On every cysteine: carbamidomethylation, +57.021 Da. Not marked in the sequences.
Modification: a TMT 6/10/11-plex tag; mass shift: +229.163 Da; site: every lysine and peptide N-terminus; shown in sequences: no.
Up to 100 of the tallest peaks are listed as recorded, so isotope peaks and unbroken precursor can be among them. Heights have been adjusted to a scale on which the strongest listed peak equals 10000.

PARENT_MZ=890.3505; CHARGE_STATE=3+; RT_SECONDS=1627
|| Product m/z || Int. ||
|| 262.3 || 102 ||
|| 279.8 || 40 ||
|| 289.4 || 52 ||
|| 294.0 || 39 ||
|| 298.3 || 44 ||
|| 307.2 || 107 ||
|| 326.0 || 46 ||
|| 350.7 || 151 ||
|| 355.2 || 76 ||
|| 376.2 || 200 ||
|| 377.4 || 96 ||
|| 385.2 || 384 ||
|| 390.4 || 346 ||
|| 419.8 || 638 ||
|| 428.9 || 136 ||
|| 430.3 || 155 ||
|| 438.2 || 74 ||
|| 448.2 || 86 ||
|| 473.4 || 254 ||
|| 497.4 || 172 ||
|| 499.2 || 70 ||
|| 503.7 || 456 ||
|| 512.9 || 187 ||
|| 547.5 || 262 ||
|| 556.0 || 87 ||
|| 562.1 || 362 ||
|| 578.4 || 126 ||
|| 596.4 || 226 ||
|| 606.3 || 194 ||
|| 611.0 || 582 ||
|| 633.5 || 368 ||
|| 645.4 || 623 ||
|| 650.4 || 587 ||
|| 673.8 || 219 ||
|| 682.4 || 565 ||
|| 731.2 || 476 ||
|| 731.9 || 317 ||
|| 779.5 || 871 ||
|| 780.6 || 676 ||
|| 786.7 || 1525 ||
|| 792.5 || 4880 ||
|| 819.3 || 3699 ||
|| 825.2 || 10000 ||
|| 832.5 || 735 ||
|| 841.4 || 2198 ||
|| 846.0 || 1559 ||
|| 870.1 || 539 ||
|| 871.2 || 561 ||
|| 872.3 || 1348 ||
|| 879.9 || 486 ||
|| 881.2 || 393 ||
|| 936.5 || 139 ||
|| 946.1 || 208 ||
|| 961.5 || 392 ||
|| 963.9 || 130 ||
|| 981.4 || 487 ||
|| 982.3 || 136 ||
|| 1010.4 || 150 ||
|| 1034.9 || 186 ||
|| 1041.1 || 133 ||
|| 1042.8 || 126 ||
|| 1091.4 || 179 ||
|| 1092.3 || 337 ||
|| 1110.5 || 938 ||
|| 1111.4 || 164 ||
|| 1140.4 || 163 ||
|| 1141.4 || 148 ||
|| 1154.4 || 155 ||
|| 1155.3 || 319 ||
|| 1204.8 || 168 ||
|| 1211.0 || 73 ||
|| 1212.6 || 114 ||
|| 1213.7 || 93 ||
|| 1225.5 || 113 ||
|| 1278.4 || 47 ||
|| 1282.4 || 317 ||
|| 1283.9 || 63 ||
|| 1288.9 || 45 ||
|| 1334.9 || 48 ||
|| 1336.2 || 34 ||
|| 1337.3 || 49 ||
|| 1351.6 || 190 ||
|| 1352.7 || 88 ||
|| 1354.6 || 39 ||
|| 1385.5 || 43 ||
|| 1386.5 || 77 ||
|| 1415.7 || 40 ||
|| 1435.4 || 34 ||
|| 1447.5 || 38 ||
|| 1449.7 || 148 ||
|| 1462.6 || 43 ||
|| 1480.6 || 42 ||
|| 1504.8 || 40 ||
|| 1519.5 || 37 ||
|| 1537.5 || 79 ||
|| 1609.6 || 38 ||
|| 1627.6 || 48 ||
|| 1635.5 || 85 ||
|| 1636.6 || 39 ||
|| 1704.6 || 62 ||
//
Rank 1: SRINS[Phospho]S[Phospho]GES[Phospho]GDESDEFLQSR
Conf.: 0.75
Lower-ranked matches: S[Phospho]RINSS[Phospho]GES[Phospho]GDESDEFLQSR, 0.15
Species: Homo sapiens
Observed mass: 2668.030 Da
Matched peaks under the best match: 385.2 [b5-H3PO4²⁺] | 473.4 [b2] | 562.1 [b8-H3PO4²⁺] | 611.0 [b8²⁺] | 645.4 [b9-H3PO4²⁺] | 650.4 [y5] | 673.8 [b10-H3PO4²⁺] | 682.4 [b4-H2O] | 731.2 [b11-H3PO4²⁺] | 779.5 [y6] | 946.1 [b14²⁺] | 961.5 [b15-H3PO4²⁺] | 981.4 [y8] | 982.3 [y8 isotope] | 1110.5 [y9] | 1111.4 [y9 isotope] | 1155.3 [b18-H3PO4²⁺] | 1282.4 [y11]

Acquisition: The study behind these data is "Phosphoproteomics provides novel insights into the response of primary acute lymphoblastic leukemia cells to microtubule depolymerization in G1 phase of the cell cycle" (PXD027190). Biological source: Homo sapiens. Recorded for this sample: strain: ALL-5 primary acute lymphoblastic leukemia cells; material: cells (G1 phase, elutriated); health: acute lymphoblastic leukemia; medium: Iscove's Modified Dulbecco's Medium with supplements; extract: phosphopeptide enriched (TiO2 and Fe-NTA). Peptides were produced with trypsin as the protease. Data acquired on Orbitrap Fusion Lumos. Fragments were measured at unit resolution, so match them within 0.5 m/z.